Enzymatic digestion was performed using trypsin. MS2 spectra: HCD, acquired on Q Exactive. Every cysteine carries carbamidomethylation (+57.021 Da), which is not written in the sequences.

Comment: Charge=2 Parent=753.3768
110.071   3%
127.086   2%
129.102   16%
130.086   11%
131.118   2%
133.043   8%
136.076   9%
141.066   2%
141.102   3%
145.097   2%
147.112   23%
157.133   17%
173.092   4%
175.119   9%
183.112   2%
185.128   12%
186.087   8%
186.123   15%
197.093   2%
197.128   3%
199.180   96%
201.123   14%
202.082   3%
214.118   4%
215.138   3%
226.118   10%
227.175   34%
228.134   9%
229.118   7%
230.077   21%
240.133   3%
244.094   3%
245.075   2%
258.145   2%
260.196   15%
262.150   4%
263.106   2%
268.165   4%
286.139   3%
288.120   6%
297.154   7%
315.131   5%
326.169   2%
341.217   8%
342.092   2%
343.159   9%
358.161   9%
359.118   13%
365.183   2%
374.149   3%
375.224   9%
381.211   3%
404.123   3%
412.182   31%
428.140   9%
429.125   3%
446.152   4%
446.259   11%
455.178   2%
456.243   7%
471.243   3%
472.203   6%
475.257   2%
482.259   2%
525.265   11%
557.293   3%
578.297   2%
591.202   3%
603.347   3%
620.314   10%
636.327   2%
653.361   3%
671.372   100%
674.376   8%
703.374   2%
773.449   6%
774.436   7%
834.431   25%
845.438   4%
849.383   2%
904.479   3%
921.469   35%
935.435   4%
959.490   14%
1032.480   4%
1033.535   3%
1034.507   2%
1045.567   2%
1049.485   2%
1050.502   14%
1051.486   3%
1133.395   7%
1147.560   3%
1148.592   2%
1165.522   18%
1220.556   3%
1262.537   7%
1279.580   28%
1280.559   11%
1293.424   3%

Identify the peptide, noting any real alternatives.
LLNDESYPQADIK - firm, 99%

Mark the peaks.
y1-H2O 129.102
y1-NH3 130.086
Imm-Y 136.076
y1 147.112
a2 199.180
DI-CO internal 201.123
ND-CO internal 202.082
PQ internal 226.118
b2 227.175
LN internal 228.134
DI internal 229.118
ND internal 230.077
DE internal 245.075
y2 260.196
PQA internal 297.154
QAD internal 315.131
b3 341.217
LND internal 343.159
NDE internal 359.118
y3 375.224
PQAD internal 412.182
NDES internal 446.152
y4 446.259
b4 456.243
LNDE internal 472.203
PQADI internal 525.265
y5-NH3 557.293
y6-H2O 653.361
y6 671.372
y7 834.431
y8 921.469
y9 1050.502
y10 1165.522
y11-NH3 1262.537
y11 1279.580